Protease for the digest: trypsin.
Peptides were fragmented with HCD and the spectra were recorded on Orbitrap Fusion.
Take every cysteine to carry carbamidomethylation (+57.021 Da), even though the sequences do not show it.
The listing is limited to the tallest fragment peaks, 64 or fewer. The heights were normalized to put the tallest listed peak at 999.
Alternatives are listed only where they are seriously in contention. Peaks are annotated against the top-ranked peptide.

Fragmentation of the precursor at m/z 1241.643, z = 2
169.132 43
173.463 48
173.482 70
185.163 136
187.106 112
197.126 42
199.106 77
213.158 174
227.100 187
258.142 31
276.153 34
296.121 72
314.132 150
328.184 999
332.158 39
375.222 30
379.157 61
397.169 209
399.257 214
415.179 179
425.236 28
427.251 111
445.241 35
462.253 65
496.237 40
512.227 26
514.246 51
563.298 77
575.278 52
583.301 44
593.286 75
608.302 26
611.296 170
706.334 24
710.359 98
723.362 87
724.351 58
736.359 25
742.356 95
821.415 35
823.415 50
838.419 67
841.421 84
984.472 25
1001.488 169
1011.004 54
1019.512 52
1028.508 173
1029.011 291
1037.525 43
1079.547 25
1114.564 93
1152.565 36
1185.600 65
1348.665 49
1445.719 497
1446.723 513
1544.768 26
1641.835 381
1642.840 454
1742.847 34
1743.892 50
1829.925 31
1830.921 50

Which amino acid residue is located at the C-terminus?
Lysine, K.

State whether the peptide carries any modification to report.
No reportable modification.

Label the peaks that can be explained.
y2 +EK	276.153
y3 +V	375.222
y4 +S	462.253
y5 +T	563.298
y6 +F	710.359
y7 +Q	838.419
y8 +Y	1001.488
y9 +I	1114.564
y10 +A	1185.600
y11 +Y	1348.665
y12 +P	1445.719
y12^2+	723.362
y14 +PV	1641.835
y14^2+	821.415
y16 +ST	1829.925
y18^2+ +PE	1028.508
b2 +VL	213.158
b3 +D	328.184
b4 +V	427.251
b8	841.421
y2-H2O	258.142
y18-H2O^2+	1019.512
b8-H2O	823.415
a2	185.163
a4	399.257
int. VP-CO	169.132
int. SV	187.106
int. VP	197.126
int. TP	199.106
int. PE	227.100
int. PES-H2O	296.121
int. PES	314.132
int. PYA	332.158
int. PEST	415.179
int. LDVP	425.236
int. PYAI	445.241
int. PESTP	512.227
int. PYAIY	608.302
int. PESTPV	611.296
int. PYAIYQ	736.359
y18^2+ 13C	1029.011
y12 13C	1446.723
y14 13C	1642.840
y16 13C	1830.921

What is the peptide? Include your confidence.
VLDVPESTPVPYAIYQFTSVEK [confident, 99%]